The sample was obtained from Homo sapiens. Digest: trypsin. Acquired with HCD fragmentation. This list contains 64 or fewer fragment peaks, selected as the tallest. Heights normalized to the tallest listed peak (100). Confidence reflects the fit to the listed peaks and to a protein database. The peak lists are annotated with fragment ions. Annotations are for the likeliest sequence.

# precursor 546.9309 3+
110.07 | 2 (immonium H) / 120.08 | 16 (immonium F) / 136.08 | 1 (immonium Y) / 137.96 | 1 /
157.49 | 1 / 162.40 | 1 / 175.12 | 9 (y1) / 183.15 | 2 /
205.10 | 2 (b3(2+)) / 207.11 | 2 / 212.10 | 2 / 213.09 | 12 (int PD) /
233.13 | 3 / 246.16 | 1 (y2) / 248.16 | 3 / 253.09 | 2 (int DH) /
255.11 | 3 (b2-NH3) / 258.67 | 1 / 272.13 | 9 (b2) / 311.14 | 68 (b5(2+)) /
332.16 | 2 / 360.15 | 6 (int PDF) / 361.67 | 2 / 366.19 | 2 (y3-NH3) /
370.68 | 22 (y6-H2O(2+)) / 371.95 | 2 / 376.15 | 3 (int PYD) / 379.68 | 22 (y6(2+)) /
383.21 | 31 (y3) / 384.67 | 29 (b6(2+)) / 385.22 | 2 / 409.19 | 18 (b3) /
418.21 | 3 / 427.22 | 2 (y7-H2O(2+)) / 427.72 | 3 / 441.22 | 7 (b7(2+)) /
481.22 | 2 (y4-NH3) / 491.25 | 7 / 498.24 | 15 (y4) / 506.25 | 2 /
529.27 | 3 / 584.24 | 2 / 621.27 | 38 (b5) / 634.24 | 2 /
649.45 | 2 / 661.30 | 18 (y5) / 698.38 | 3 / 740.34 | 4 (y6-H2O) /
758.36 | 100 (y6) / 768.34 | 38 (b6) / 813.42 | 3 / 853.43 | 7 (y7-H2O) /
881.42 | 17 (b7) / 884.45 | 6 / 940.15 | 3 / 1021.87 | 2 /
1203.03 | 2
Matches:
1) N(+0.98)RHPDFLPYDHAR	0.99
Modified residues: deamidation on N1; Precursor mass error: +0.6 ppm; Share of listed intensity explained: 88%; Bonds covered: 10 of 12; Source protein: Receptor-type tyrosine-protein phosphatase-like N (PTPRN, Q16849); Neutral mass: 1637.771 Da; Order not shown by the fragments: N1-R2, P4-D5